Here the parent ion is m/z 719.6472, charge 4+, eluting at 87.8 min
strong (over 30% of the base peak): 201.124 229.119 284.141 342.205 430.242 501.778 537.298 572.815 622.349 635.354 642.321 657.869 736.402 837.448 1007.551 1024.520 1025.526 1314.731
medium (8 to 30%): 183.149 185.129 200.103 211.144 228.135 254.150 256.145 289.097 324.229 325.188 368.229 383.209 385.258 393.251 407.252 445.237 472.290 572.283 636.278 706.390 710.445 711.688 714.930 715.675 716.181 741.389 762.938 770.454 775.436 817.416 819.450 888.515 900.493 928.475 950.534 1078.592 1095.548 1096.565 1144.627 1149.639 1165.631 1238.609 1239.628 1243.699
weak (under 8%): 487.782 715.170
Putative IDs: {"IRHPQEQLAAVAPLLC[+57.0215]AGITTYSPLR": "99%"}
Formula: C128H211N37O36S | Precursor error: +2.0 ppm | Share of listed intensity explained: 48% | Precursor neutral mass: 2874.560 Da | Residues whose order the peaks leave open: I1-H3, P4-Q7, L15-C16, P24-R26
Interpreted peaks:
572.815	b10^2
837.448	y7
657.869	b12^2
537.298	b9^2
622.349	b11^2
1007.551	y9
501.778	b8^2
635.354	y5
736.402	y6
1314.731	b12
472.290	y4
183.149	PL-CO internal
211.144	PL internal
445.237	b7^2
1078.592	y10
368.229	y3-NH3
289.097	C[+57.0215]AG internal
1243.699	b11
385.258	y3
1144.627	b10
762.938	b14^2
407.252	b3
228.135	y4-NH3^2
950.534	y8
185.129	LA internal
706.390	b13^2
324.229	PLL internal

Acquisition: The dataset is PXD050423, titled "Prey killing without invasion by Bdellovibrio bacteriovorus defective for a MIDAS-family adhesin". The sample: organism: Escherichia coli prey with Bdellovibrio bacteriovorus predator; strain: B. bacteriovorus HD100 Δbd0875 on E. coli S17-1; material: empty bdelloplasts enriched by Percoll gradient; genotype: predator deletion of bd0875 (MIDAS adhesin). Enzyme used for proteolysis: trypsin. Instrument used: Q Exactive. Fragmentation used: HCD.